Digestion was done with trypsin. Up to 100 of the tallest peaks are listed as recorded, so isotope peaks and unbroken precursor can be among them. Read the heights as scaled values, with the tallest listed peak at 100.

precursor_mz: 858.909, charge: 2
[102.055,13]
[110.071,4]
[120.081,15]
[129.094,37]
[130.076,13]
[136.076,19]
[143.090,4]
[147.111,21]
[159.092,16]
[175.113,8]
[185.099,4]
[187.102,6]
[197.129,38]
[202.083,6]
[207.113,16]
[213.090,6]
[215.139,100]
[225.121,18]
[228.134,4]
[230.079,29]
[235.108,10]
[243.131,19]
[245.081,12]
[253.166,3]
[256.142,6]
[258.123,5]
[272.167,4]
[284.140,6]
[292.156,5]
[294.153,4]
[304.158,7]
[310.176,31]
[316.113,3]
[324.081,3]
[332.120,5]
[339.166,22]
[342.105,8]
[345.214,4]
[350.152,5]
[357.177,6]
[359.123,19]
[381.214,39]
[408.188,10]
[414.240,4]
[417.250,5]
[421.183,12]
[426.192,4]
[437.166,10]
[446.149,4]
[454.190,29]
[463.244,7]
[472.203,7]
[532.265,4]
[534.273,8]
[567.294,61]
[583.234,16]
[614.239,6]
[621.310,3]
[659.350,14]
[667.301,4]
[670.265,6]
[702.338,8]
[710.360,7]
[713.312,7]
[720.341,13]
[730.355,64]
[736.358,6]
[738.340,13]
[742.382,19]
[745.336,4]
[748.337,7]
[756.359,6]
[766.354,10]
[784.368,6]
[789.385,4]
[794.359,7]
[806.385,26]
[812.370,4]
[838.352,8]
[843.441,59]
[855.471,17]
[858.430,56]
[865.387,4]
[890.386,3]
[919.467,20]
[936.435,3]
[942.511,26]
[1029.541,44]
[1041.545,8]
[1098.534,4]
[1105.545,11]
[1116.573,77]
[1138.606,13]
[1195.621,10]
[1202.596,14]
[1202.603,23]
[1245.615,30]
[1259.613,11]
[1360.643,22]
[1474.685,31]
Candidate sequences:
1. EINDESSVLYWAYK (99%)
Matched intensity: 57% | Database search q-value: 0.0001 | Order taken from the database: E1-I2
Assignments: {"102.055": "a1+", "136.076": "Y immonium", "147.111": "y1+", "159.092": "W immonium", "202.083": "ND-CO internal", "207.113": "AY-CO internal", "215.139": "a2+", "225.121": "b2-H2O+", "228.134": "IN internal", "230.079": "ND internal", "235.108": "AY internal", "243.131": "b2+", "258.123": "WA internal", "310.176": "y2+", "339.166": "b3-H2O+", "350.152": "YW internal", "357.177": "b3+", "381.214": "y3+", "446.149": "NDES internal", "454.190": "b4-H2O+", "463.244": "y7-NH3++", "472.203": "b4+", "534.273": "LYWA internal", "567.294": "y4+", "583.234": "b5-H2O+", "670.265": "b6-H2O+", "730.355": "y5+", "843.441": "y6+", "942.511": "y7+", "1029.541": "y8+", "1116.573": "y9+", "1245.615": "y10+", "1360.643": "y11+", "1474.685": "y12+"}